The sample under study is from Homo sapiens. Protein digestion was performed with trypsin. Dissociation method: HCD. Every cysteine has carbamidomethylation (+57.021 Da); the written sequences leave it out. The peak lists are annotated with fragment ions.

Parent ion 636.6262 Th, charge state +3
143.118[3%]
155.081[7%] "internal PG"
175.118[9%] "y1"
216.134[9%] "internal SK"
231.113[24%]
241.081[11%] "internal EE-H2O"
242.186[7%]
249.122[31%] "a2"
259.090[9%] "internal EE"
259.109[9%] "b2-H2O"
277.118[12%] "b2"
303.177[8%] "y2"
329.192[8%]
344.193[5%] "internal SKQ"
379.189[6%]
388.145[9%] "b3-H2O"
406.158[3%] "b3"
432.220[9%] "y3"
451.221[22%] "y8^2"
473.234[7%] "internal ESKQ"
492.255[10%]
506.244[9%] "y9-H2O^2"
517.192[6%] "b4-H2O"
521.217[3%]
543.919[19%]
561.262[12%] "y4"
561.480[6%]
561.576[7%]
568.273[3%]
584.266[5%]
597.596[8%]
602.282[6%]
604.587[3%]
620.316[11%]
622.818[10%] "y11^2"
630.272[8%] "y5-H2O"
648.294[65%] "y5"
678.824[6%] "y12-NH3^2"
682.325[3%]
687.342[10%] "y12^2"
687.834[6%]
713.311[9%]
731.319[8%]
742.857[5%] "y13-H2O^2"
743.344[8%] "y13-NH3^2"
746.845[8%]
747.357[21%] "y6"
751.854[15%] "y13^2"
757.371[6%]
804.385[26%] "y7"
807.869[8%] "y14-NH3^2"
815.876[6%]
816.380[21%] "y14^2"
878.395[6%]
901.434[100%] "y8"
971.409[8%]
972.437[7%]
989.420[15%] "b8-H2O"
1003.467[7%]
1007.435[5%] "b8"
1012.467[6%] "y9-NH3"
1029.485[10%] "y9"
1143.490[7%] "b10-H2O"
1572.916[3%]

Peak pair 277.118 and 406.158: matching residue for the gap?
The interval measures 129.040 and matches glutamate (E), residue mass 129.043.

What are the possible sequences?
EFEEESKQPGVSEQ[+0.9840]QR, 95% or EFEEESKQPGVSEQQ[+0.9840]R, 5%

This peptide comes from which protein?
Metastasis-associated protein MTA2 (MTA2, O94776), residues 65 to 80.

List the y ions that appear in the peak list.
y1, y2, y3, y4, y5, y6, y7, y8, y9, y11, y12, y13 and y14.

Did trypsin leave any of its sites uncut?
Missed cleavage count: 1; located after K7.

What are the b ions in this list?
b2, b3 and b8.